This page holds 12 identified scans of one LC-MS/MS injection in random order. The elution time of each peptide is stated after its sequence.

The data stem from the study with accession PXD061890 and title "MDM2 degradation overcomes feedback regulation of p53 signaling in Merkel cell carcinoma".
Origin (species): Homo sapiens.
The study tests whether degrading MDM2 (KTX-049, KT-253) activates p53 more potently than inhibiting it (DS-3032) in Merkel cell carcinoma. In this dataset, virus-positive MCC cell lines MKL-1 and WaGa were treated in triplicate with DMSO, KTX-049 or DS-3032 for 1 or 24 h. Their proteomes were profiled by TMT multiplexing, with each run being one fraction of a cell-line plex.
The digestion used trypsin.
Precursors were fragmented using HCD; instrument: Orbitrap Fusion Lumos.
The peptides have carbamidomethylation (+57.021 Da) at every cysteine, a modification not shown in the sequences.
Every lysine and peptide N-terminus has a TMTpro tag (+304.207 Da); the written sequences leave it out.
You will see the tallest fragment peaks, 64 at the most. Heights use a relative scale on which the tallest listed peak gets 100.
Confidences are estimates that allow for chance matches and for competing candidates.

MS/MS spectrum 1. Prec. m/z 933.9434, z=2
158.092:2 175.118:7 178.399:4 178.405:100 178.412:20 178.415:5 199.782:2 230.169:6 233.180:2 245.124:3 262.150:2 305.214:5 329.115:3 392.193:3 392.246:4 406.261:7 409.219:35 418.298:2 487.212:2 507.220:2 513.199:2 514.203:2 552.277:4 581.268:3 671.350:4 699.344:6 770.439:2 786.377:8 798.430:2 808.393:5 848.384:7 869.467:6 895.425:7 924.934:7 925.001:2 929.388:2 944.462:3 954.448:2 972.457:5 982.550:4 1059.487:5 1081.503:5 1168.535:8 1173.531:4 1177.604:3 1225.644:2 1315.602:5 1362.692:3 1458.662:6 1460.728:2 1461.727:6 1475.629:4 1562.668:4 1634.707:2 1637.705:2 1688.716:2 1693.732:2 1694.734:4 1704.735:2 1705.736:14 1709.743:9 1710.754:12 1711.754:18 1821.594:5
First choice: SCFSWSGGLGDFSR
Match confidence: 0.99
Could also be: n/a
Peak assignments: y1 +R 175.118, y2 +S 262.150, y3 +F 409.219, y5 +GD 581.268, y8 +GGL 808.393, y9 +S 895.425, y10 +W 1081.503, y11 +S 1168.535, y12 +F 1315.602, y13 +C 1475.629, b1 +S 392.246, b2 +C 552.277, b3 +F 699.344, b4 +S 786.377, b5 +W 972.457, b6 +S 1059.487, b8 +GG 1173.531, b11 +LGD 1458.662, y1-NH3 158.092, y2-NH3 245.124, y3-NH3 392.193, y4-NH3 507.220, b5-H2O 954.448, a3 671.350, a5 944.462, precursor-H2O++ 924.934, whole tag 305.214
Eluted at 51.4 min

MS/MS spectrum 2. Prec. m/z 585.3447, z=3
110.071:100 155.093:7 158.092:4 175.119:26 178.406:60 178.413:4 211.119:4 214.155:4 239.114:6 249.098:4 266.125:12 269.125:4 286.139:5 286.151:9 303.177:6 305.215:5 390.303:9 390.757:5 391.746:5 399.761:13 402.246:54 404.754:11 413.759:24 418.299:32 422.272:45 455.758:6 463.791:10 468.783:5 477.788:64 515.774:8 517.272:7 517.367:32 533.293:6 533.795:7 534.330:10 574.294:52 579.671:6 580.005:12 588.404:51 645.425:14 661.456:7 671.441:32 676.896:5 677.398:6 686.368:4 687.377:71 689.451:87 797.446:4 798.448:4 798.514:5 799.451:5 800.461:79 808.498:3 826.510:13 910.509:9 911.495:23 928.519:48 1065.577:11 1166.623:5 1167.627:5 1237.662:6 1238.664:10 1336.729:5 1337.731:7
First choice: IVATHQLLGDVQR
Match confidence: 0.99
Could also be: n/a
Peak assignments: y1 +R 175.119, y2 +Q 303.177, y3 +V 402.246, y4 +D 517.272, y5 +G 574.294, y6 +L 687.377, y7 +L 800.461, y8 +Q 928.519, y9 +H 1065.577, y9++ 533.293, y10 +T 1166.623, y11 +A 1237.662, y12 +V 1336.729, b1 +I 418.299, b2 +V 517.367, b3 +A 588.404, b4 +T 689.451, b5 +H 826.510, b5++ 413.759, b6++ +Q 477.788, b7++ +L 534.330, b10++ +LGD 676.896, y1-NH3 158.092, y2-NH3 286.151, y8-H2O 910.509, y8-NH3 911.495, y8-H2O++ 455.758, b4-H2O 671.441, b5-H2O 808.498, b5-H2O++ 404.754, b6-H2O++ 468.783, a1 390.303, a4 661.456, a5 798.514, precursor-NH3+++ 579.671, int TH-CO 211.119, int TH 239.114, int HQ 266.125, int LGD 286.139, immonium H 110.071, whole tag 305.215, y9++ M+1 533.795, b10++ M+1 677.398, y10 M+1 1167.627, y12 M+1 1337.731
Eluted at 29.4 min

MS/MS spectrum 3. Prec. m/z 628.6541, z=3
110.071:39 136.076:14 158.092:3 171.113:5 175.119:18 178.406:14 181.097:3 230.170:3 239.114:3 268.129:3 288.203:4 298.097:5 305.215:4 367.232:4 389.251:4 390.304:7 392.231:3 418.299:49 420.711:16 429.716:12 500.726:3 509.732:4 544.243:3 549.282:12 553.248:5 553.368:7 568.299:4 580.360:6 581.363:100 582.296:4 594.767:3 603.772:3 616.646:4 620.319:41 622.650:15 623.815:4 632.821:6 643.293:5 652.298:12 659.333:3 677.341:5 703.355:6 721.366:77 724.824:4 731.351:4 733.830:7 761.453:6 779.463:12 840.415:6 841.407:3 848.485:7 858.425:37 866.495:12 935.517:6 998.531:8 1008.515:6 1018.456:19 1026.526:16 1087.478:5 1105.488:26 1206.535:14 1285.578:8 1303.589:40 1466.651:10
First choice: LYPTSCHTACTLR
Match confidence: 0.99
Could also be: n/a
Peak assignments: y1 +R 175.119, y2 +L 288.203, y3 +T 389.251, y4 +C 549.282, y5 +A 620.319, y6 +T 721.366, y7 +H 858.425, y7++ 429.716, y8 +C 1018.456, y8++ 509.732, y9 +S 1105.488, y9++ 553.248, y10 +T 1206.535, y10++ 603.772, y11 +P 1303.589, y11++ 652.298, y12 +Y 1466.651, y12++ 733.830, b1 +L 418.299, b2 +Y 581.363, b4 +PT 779.463, b5 +S 866.495, b6 +C 1026.526, b7++ +H 582.296, b8++ +T 632.821, y1-NH3 158.092, y6-H2O 703.355, y7-H2O 840.415, y7-NH3 841.407, y7-H2O++ 420.711, y8-H2O++ 500.726, y9-H2O 1087.478, y9-H2O++ 544.243, y10-H2O++ 594.767, y11-H2O 1285.578, y11-H2O++ 643.293, y12-H2O++ 724.824, b4-H2O 761.453, b5-H2O 848.485, b6-H2O 1008.515, b8-H2O++ 623.815, b9-H2O++ 659.333, a1 390.304, a2 553.368, a6 998.531, precursor-H2O+++ 622.650, int HT 239.114, int CH 298.097, immonium H 110.071, immonium Y 136.076, whole tag 305.215
Eluted at 13.6 min

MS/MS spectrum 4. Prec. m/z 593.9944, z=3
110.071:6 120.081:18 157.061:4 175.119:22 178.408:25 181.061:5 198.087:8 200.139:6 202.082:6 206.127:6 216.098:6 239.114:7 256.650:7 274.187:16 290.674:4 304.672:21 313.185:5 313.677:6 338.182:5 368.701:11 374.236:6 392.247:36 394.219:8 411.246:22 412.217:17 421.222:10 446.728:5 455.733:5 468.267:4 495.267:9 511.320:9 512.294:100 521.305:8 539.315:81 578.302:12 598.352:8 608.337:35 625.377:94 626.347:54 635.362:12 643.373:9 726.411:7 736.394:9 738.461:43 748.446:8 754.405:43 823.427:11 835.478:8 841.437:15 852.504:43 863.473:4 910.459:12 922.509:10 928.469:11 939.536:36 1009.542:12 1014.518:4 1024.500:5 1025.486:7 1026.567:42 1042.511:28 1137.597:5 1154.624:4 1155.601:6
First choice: SFSQSSNLITHVR
Match confidence: 0.99
Could also be: n/a
Peak assignments: y1 +R 175.119, y2 +V 274.187, y3 +H 411.246, y3++ 206.127, y4 +T 512.294, y4++ 256.650, y5 +I 625.377, y6 +L 738.461, y7 +N 852.504, y8 +S 939.536, y9 +S 1026.567, y10 +Q 1154.624, b1 +S 392.247, b2 +F 539.315, b3 +S 626.347, b4 +Q 754.405, b5 +S 841.437, b6 +S 928.469, b7 +N 1042.511, b8 +L 1155.601, y3-NH3 394.219, y4-NH3 495.267, y7-NH3 835.478, y8-NH3 922.509, y9-NH3 1009.542, b2-H2O 521.305, b3-H2O 608.337, b4-H2O 736.394, b5-H2O 823.427, b6-H2O 910.459, b7-H2O 1024.500, b7-NH3 1025.486, a2 511.320, a3 598.352, a4 726.411, a7 1014.518, int SQ-H2O 198.087, int SN 202.082, int SQ 216.098, int TH 239.114, int THV 338.182, immonium H 110.071, immonium F 120.081
Eluted at 20.4 min

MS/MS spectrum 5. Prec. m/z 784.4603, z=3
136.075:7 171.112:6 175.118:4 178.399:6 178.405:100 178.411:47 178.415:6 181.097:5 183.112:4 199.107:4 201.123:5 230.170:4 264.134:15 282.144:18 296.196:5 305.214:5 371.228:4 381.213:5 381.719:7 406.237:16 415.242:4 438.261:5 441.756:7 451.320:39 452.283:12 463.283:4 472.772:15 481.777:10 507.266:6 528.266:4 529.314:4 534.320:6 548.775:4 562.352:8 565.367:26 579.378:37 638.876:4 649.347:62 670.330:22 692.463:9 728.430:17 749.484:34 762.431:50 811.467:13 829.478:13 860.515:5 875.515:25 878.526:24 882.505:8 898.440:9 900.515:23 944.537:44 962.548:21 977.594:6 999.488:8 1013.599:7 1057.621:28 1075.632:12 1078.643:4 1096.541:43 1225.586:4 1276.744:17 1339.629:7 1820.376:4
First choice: SAADLISLPTTVEGLQK
Match confidence: 0.99
Could also be: n/a
Peak assignments: y1 +K 451.320, y2 +Q 579.378, y3 +L 692.463, y4 +G 749.484, y5 +E 878.526, y6 +V 977.594, y7 +T 1078.643, y9 +PT 1276.744, y9++ 638.876, b2 +SA 463.283, b3 +A 534.320, b4 +D 649.347, b5 +L 762.431, b6 +I 875.515, b7 +S 962.548, b8 +L 1075.632, y2-NH3 562.352, y5-H2O 860.515, b7-H2O 944.537, b8-H2O 1057.621, int GL 171.112, int PT-H2O 181.097, int IS-H2O 183.112, int PT 199.107, int IS 201.123, int PTTVE 528.266, whole tag 305.214
Eluted at 76.7 min

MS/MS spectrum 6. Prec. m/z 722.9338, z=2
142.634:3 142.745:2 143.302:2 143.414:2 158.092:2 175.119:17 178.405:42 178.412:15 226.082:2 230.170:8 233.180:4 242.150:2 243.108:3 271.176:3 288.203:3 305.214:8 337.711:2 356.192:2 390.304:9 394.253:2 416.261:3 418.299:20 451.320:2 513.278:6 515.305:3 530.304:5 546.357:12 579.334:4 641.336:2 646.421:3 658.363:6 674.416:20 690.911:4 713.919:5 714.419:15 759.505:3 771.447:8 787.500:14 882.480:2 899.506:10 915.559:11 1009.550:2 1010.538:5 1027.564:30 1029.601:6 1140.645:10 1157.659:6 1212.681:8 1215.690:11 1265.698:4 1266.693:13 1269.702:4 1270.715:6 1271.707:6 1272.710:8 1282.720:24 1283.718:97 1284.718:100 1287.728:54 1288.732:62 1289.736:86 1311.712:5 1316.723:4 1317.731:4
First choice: LQQLQNQIR
Match confidence: 0.99
Could also be: n/a
Peak assignments: y1 +R 175.119, y2 +I 288.203, y3 +Q 416.261, y4 +N 530.304, y5 +Q 658.363, y6 +L 771.447, y7 +Q 899.506, y8 +Q 1027.564, b1 +L 418.299, b2 +Q 546.357, b3 +Q 674.416, b4 +L 787.500, b5 +Q 915.559, b6 +N 1029.601, b7 +Q 1157.659, y1-NH3 158.092, y2-NH3 271.176, y4-NH3 513.278, y5-NH3 641.336, y7-NH3 882.480, y8-NH3 1010.538, a1 390.304, a3 646.421, a4 759.505, precursor-H2O++ 713.919, precursor-NH3++ 714.419, int LQN 356.192, whole tag 305.214
Eluted at 24.4 min

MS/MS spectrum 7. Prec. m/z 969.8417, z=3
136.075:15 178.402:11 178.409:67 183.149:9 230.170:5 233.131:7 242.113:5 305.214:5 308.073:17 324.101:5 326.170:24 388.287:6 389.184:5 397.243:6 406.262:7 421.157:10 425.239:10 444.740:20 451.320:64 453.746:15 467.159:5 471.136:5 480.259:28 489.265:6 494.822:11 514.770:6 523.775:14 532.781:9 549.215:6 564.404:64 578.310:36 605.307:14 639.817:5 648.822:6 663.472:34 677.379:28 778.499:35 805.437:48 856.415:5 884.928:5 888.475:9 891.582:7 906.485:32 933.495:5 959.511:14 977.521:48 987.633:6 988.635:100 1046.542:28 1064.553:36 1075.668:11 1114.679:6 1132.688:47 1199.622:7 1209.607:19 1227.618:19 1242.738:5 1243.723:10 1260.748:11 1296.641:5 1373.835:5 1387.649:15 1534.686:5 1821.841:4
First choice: TGDVQTASYCM[+15.9949]LQGSPLDVLK
Match confidence: 0.99
Could also be: n/a
Peak assignments: y1 +K 451.320, y2 +L 564.404, y3 +V 663.472, y4 +D 778.499, y5 +L 891.582, y6 +P 988.635, y6++ 494.822, y7 +S 1075.668, y8 +G 1132.688, y9 +Q 1260.748, y10 +L 1373.835, b1 +T 406.262, b3 +GD 578.310, b4 +V 677.379, b5 +Q 805.437, b6 +T 906.485, b7 +A 977.521, b8 +S 1064.553, b9 +Y 1227.618, b10 +C 1387.649, b11 +M[+15.9949] 1534.686, y8-H2O 1114.679, y9-H2O 1242.738, y9-NH3 1243.723, b6-H2O 888.475, b7-H2O 959.511, b8-H2O 1046.542, b9-H2O 1209.607, a9 1199.622, int GSP 242.113, int CM[+15.9949] 308.073, int YC 324.101, int PLD 326.170, int M[+15.9949]LQ 389.184, int CM[+15.9949]L 421.157, int PLDV 425.239, int YCM[+15.9949] 471.136, int CM[+15.9949]LQ 549.215, immonium Y 136.075, whole tag 305.214
Eluted at 64.5 min

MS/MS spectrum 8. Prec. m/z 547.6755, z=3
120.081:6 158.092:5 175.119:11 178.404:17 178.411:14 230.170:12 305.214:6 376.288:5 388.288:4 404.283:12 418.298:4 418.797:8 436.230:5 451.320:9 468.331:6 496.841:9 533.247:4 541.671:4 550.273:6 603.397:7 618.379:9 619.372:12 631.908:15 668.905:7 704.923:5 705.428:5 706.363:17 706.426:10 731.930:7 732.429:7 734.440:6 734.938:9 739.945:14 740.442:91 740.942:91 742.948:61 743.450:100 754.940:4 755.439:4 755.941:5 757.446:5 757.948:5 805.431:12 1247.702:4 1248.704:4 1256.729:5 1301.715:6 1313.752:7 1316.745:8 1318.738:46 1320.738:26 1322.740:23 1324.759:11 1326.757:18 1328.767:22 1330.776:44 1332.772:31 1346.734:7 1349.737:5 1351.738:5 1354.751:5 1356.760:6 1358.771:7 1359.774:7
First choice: VKVGVNGFGR
Match confidence: 0.99
Could also be: n/a
Peak assignments: y1 +R 175.119, y4 +GFG 436.230, y5 +N 550.273, y7 +GV 706.363, y8 +V 805.431, y9++ +K 619.372, b1 +V 404.283, b2++ +K 418.797, b3++ +V 468.331, b4++ +G 496.841, b6++ +VN 603.397, b7++ +G 631.908, y1-NH3 158.092, y5-NH3 533.247, a1 376.288, precursor-H2O+++ 541.671, immonium F 120.081, whole tag 305.214
Eluted at 22.1 min

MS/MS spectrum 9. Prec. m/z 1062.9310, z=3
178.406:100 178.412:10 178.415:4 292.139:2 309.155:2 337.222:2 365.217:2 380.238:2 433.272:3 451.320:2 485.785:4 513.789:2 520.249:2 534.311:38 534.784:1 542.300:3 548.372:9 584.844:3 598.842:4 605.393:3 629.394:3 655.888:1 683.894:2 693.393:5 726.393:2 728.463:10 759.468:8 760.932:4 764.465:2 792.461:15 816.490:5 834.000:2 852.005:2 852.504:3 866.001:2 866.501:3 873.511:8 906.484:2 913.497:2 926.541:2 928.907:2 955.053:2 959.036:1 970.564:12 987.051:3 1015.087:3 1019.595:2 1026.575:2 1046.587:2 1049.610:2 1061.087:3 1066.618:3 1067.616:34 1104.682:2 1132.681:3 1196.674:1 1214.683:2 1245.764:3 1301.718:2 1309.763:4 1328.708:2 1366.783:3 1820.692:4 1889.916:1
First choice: QM[+15.9949]LVPHGLLGPGPIANGFPPGGPGGPK
Match confidence: 0.99
Could also be: n/a
Peak assignments: y1 +K 451.320, y2 +P 548.372, y3 +G 605.393, y5 +PG 759.468, y5++ 380.238, y6 +G 816.490, y7 +G 873.511, y8 +P 970.564, y8++ 485.785, y9 +P 1067.616, y9++ 534.311, y10 +F 1214.683, b1 +Q 433.272, b3 +M[+15.9949]L 693.393, b4 +V 792.461, b6 +PH 1026.575, b6++ 513.789, b7++ +G 542.300, b8 +L 1196.674, b8++ 598.842, b9 +L 1309.763, b10 +G 1366.783, b10++ 683.894, b12++ +PG 760.932, b14++ +PI 866.001, b17++ +ANG 987.051, b3-CH4SO 629.394, b4-CH4SO 728.463, b7-CH4SO 1019.595, b8-CH4SO 1132.681, b9-CH4SO 1245.764, a4 764.465, int PHG 292.139, int GPGP 309.155, int PGPI 365.217, b14++ M+1 866.501
Eluted at 68.6 min

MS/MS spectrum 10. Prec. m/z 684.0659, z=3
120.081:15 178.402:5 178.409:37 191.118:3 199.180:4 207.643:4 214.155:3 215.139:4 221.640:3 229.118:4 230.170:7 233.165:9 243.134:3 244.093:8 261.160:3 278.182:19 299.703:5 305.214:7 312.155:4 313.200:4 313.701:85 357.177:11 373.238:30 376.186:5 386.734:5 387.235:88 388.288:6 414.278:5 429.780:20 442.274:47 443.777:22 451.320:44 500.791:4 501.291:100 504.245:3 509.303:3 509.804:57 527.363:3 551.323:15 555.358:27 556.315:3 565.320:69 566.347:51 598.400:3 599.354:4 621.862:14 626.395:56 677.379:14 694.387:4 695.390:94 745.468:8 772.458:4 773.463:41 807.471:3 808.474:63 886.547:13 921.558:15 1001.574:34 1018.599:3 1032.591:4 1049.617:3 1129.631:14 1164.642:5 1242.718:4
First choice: HLAFIDQLIEDK
Match confidence: 0.99
Could also be: n/a
Peak assignments: y1 +K 451.320, y2 +D 566.347, y3 +E 695.390, y4 +I 808.474, y5 +L 921.558, y6 +Q 1049.617, y7 +D 1164.642, b1 +H 442.274, b1++ 221.640, b2 +L 555.358, b2++ 278.182, b3 +A 626.395, b3++ 313.701, b4 +F 773.463, b4++ 387.235, b5 +I 886.547, b5++ 443.777, b6 +D 1001.574, b6++ 501.291, b7 +Q 1129.631, b7++ 565.320, b8 +L 1242.718, b8++ 621.862, y3-H2O 677.379, y6-NH3 1032.591, b7-H2O++ 556.315, a1 414.278, a2 527.363, a3 598.400, a4 745.468, int IE-CO 215.139, int ID 229.118, int FI-CO 233.165, int IE 243.134, int DQ 244.093, int FI 261.160, int IDQ 357.177, int FID 376.186, int FIDQ 504.245, immonium F 120.081, whole tag 305.214
Eluted at 74.2 min

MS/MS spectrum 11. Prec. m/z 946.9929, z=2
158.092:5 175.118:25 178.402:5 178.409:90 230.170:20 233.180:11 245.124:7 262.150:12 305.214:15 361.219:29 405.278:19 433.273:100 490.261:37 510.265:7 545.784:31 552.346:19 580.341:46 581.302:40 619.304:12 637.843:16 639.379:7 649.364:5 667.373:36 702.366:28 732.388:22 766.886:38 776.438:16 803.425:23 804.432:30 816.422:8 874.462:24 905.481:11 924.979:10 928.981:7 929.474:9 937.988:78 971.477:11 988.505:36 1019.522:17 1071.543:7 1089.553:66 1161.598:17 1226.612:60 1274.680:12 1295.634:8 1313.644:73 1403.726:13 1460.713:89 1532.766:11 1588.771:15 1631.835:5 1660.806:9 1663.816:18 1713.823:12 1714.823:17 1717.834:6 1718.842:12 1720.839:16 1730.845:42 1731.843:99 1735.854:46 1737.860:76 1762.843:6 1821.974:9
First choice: QFSHTNAALEEVSR
Match confidence: 0.99
Could also be: n/a
Peak assignments: y1 +R 175.118, y2 +S 262.150, y3 +V 361.219, y4 +E 490.261, y5 +E 619.304, y6 +L 732.388, y7 +A 803.425, y8 +A 874.462, y9 +N 988.505, y10 +T 1089.553, y11 +H 1226.612, y12 +S 1313.644, y13 +F 1460.713, b1 +Q 433.273, b2 +F 580.341, b3 +S 667.373, b4 +H 804.432, b5 +T 905.481, b6 +N 1019.522, b7++ +A 545.784, b8 +A 1161.598, b8++ 581.302, b9 +L 1274.680, b9++ 637.843, b10 +E 1403.726, b10++ 702.366, b11 +E 1532.766, b11++ 766.886, b12 +V 1631.835, b12++ 816.422, y1-NH3 158.092, y2-NH3 245.124, y9-NH3 971.477, y10-H2O 1071.543, y12-H2O 1295.634, b3-H2O 649.364, a1 405.278, a2 552.346, a3 639.379, a4 776.438, precursor-H2O++ 937.988, whole tag 305.214
Eluted at 13.9 min

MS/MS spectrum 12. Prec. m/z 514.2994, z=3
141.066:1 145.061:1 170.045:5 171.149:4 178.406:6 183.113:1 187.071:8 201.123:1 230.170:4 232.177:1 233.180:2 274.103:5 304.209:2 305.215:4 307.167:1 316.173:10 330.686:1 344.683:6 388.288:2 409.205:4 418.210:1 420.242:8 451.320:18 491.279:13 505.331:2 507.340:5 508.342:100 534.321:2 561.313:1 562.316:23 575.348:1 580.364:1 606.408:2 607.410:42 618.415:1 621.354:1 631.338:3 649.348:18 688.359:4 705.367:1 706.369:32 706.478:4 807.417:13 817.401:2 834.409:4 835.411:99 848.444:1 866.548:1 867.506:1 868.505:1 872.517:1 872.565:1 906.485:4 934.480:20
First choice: DAASGEVVGK
Match confidence: 0.99
Could also be: n/a
Peak assignments: y1 +K 451.320, y2 +G 508.342, y3 +V 607.410, y3++ 304.209, y4 +V 706.478, b1 +D 420.242, b2 +A 491.279, b3 +A 562.316, b4 +S 649.348, b5 +G 706.369, b6 +E 835.411, b7 +V 934.480, b4-H2O 631.338, b5-H2O 688.359, b6-H2O 817.401, a3 534.321, a4 621.354, a6 807.417, a7 906.485, int SG 145.061, int GE 187.071, int SGE 274.103, whole tag 305.215
Eluted at 11.6 min